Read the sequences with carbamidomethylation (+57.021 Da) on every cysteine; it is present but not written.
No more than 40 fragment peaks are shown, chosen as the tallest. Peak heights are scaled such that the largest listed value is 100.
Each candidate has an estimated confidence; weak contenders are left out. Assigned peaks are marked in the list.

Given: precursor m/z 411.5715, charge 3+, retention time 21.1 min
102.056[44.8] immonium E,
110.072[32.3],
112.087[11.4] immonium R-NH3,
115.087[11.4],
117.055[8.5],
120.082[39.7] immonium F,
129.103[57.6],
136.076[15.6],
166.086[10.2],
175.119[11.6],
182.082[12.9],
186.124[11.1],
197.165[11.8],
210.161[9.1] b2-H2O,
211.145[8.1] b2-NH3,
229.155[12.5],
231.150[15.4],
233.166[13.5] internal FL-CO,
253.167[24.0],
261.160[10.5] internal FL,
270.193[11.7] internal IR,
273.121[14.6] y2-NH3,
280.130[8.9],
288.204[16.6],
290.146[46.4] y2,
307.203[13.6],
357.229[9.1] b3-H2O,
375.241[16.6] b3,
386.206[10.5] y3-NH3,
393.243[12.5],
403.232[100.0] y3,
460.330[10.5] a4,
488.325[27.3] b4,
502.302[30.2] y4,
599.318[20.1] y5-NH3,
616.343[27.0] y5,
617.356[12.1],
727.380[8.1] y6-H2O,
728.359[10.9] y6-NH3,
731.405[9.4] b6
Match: KVFLENVIRD (prob. 99%)
Calculated mass: 1231.6925 Da; Cleavages seen: 6 of 9; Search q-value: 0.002; Protein's organism: Homo sapiens; Specificity: one end was not made by the enzyme

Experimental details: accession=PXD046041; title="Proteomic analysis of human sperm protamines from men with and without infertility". Organism(s): Homo sapiens. Sample details: material: sperm; extract: acid-extracted protamines, gel bands of protamine 1 and 2. Digest: chymotrypsin. Instrument used: Orbitrap Fusion Lumos.